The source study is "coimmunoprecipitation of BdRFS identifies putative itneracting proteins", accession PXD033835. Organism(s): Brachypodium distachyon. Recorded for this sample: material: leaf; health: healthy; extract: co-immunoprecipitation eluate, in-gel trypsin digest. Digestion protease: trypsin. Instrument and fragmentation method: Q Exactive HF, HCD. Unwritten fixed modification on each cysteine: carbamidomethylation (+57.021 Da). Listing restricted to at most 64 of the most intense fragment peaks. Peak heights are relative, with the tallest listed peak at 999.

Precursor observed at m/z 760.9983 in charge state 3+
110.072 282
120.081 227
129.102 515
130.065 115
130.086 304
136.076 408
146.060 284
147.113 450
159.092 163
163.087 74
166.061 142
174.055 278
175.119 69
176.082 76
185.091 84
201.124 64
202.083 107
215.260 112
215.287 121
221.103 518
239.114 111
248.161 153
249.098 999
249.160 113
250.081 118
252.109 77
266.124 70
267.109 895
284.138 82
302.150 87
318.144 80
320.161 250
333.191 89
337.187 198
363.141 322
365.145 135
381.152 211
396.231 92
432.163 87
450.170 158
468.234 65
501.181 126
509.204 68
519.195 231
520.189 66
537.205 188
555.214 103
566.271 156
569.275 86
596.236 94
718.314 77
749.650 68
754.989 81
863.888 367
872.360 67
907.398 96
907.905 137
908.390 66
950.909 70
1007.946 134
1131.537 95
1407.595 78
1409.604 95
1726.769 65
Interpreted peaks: {"147.113": "y1", "337.187": "y2", "468.234": "y3", "569.275": "y4", "1131.537": "y8", "566.271": "y8++", "1409.604": "y10", "1726.769": "y13", "863.888": "y13++", "950.909": "y15++", "1007.946": "y16++", "267.109": "b2", "381.152": "b3", "555.214": "b5", "872.360": "b8", "907.398": "b15++", "129.102": "y1-H2O", "130.086": "y1-NH3", "320.161": "y2-NH3", "249.098": "b2-H2O", "363.141": "b3-H2O", "450.170": "b4-H2O", "537.205": "b5-H2O", "509.204": "b9-H2O++", "239.114": "a2", "754.989": "precursor-H2O+++", "185.091": "int(SP)", "202.083": "int(NS)", "252.109": "int(HN)", "318.144": "int(PGY)", "596.236": "int(PGYYD)", "110.072": "immonium H", "136.076": "immonium Y", "159.092": "immonium W", "907.905": "b15++ 13C"}
Plausible peptides:
1. EHNSSPGYYDGRYWTMW[Trp->Kynurenin]K - 90%
Modified residues: oxidation to kynurenine on W17
Cleavages seen: 9 of 17
Neutral mass: 2279.973 Da